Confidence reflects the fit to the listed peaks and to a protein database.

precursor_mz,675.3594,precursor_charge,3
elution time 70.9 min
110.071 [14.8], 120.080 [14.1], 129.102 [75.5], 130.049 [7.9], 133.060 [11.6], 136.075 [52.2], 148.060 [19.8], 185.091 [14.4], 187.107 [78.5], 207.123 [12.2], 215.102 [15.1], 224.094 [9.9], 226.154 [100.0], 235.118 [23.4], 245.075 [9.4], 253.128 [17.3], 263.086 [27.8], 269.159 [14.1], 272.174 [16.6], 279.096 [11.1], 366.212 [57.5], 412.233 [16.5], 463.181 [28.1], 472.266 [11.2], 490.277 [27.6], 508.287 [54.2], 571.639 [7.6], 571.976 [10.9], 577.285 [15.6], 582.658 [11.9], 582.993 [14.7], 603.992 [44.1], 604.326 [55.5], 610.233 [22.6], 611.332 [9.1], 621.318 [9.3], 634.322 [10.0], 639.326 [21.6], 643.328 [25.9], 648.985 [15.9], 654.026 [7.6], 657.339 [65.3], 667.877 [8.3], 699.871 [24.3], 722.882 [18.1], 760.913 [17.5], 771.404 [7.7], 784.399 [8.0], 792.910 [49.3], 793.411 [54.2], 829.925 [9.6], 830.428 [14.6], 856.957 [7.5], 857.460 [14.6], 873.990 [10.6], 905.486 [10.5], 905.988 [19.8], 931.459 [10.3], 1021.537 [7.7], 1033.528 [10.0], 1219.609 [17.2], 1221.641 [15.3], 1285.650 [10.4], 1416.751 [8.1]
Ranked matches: {"DVPKWISIM(ox)TERSVPHL": "highly likely, 90%"}
PTMs: oxidation on M9
Monoisotopic mass: 2023.0561 Da
Share of listed intensity explained: 43%
Bond coverage: 7 of 16
Order not fixed by the main ion series: D1-V2, S7-V14, H16-L17
Explained peaks:
110.071,imm H
187.107,a2
215.102,b2
269.159,y2
366.212,y3
412.233,int. PKW
571.639,y14+++
571.976,y14+++ 13C
603.992,y15+++
604.326,y15+++ 13C
611.332,y11-CH4SO++
634.322,y11-H2O++
643.328,y11++
654.026,precursor-CH4SO+++
699.871,y12++
760.913,y13-CH4SO++
784.399,y13-NH3++
792.910,y13++
793.411,y13++ 13C
829.925,b14++
830.428,b14++ 13C
856.957,y14++
857.460,y14++ 13C
905.486,y15++
905.988,y15++ 13C
1021.537,y9-CH4SO
1285.650,y11

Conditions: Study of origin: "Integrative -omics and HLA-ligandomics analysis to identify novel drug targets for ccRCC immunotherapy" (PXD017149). The analysed material came from Homo sapiens. HLA class I (W6/32) and class II (Tü39, L243) peptide complexes immunoaffinity purified from tissue; peptides analysed by reversed-phase nanoLC-MS/MS on LTQ Orbitrap, five technical replicates per sample; Proteome Discoverer search, unspecific cleavage, 5% FDR. Sample details: material: tumor tissue; clinical group: clear cell renal cell carcinoma; extract: HLA class II peptides (Tü39 and L243 immunoprecipitation). Enzyme: none (no digestion step). Precursors were fragmented using HCD; instrument: LTQ Orbitrap.